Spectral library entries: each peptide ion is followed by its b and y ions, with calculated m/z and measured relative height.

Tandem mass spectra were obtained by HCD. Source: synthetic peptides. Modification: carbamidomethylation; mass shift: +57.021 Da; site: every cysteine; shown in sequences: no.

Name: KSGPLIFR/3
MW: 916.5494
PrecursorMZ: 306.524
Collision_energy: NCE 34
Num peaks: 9
175.119 979 y1
216.134 30 b2
218.139 20 y3(2+)
273.156 330 b3
322.187 999 y2
370.208 120 b4
435.271 639 y3
483.293 120 b5
548.355 80 y4

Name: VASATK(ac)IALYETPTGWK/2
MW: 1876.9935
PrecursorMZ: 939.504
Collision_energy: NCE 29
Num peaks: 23
147.113 40 y1
171.113 80 b2
258.145 80 b3
329.182 10 b4
333.192 30 y2
390.214 60 y3
430.230 100 b5
491.261 20 y4
588.314 649 y5
600.335 150 b6
689.362 310 y6
713.419 70 b7
724.893 10 y12(2+)
784.456 80 b8
818.404 250 y7
897.540 50 b9
981.468 559 y8
1094.552 470 y9
1165.589 999 y10
1278.673 529 y11
1448.778 150 y12
1549.826 90 y13
1620.863 30 y14

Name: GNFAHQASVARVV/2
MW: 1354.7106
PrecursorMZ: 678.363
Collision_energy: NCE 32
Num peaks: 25
172.072 260 b2
217.155 20 y2
319.140 509 b3
373.256 70 y3
390.177 110 b4
415.248 20 y8(2+)
444.293 160 y4
483.778 759 y9(2+)
519.296 180 y10(2+)
527.236 350 b5
543.361 90 y5
570.289 270 b11(2+)
592.830 200 y11(2+)
619.823 150 b12(2+)
630.393 390 y6
649.852 40 y12(2+)
655.295 260 b6
701.430 919 y7
726.332 120 b7
829.489 999 y8
912.432 30 b9
966.548 679 y9
983.469 30 b10
1037.585 210 y10
1184.653 40 y11

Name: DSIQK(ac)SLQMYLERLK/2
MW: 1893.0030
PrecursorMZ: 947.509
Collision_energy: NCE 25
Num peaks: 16
147.113 130 y1
416.298 150 y3
545.341 100 y4
614.314 380 b5
658.425 180 y5
789.937 440 y12(2+)
821.488 340 y6
846.479 360 y13(2+)
874.456 120 b14(2+)
889.995 999 y14(2+)
942.489 140 b8
952.528 190 y7
1080.587 180 y8
1193.671 110 y9
1280.703 579 y10
1450.809 180 y11

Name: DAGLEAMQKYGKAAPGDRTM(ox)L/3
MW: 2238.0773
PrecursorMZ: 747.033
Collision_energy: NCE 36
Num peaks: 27
132.102 20 y1
187.071 490 b2
244.093 999 b3
357.177 110 b4
403.197 150 y7(2+)
474.234 20 y9(2+)
486.219 60 b5
536.286 90 y4
557.257 50 b6
566.793 10 y11(2+)
648.324 30 y12(2+)
651.313 20 y5
682.337 20 b13(2+)
708.334 90 y6
712.372 60 y13(2+)
776.401 50 y14(2+)
805.387 539 y7
841.921 50 y15(2+)
876.424 190 y8
877.440 150 y16(2+)
941.961 80 y17(2+)
947.461 180 y9
1027.014 30 y19(2+)
1075.556 20 y10
1107.514 20 b10
1132.578 90 y11
1295.641 60 y12

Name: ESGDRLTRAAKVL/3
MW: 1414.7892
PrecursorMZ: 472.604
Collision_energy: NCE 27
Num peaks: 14
132.102 528 y1
231.170 138 y2
329.224 23 y6(2+)
379.748 11 y7(2+)
389.130 34 b4
436.290 11 y8(2+)
458.236 46 b8(2+)
501.340 23 y5
514.340 138 y9(2+)
529.273 46 b10(2+)
593.320 999 b11(2+)
600.365 57 y11(2+)
642.855 873 b12(2+)
643.881 218 y12(2+)

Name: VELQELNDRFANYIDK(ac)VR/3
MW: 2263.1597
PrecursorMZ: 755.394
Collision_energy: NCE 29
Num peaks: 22
175.119 80 y1
229.118 999 b2
274.187 20 y2
342.202 140 b3
444.293 250 y3
470.261 30 b4
559.320 260 y4
599.304 40 b5
662.362 220 y10(2+)
672.404 180 y5
719.875 90 y11(2+)
776.897 380 y12(2+)
833.439 589 y13(2+)
835.467 100 y6
897.960 999 y14(2+)
949.510 110 y7
961.990 769 y15(2+)
1018.532 979 y16(2+)
1020.547 40 y8
1083.053 210 y17(2+)
1167.616 40 y9
1592.770 30 b13

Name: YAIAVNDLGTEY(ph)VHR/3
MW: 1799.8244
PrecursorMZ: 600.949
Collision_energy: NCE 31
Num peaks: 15
175.119 320 y1
235.108 829 b2
348.192 140 b3
471.197 100 y7(2+)
585.253 80 y9(2+)
642.274 240 y10(2+)
654.276 200 y4
691.809 240 y11(2+)
727.327 440 y12(2+)
783.319 240 y5
783.869 240 y13(2+)
884.366 140 y6
941.388 999 y7
1054.472 390 y8
1283.542 140 y10

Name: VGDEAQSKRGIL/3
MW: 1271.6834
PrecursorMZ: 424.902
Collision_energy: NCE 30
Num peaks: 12
132.102 20 y1
157.097 40 b2
401.251 30 y7(2+)
436.769 140 y8(2+)
458.309 40 y4
501.291 180 y9(2+)
558.804 170 y10(2+)
586.404 40 y5
587.315 999 y11(2+)
673.436 150 y6
801.494 90 y7
872.531 50 y8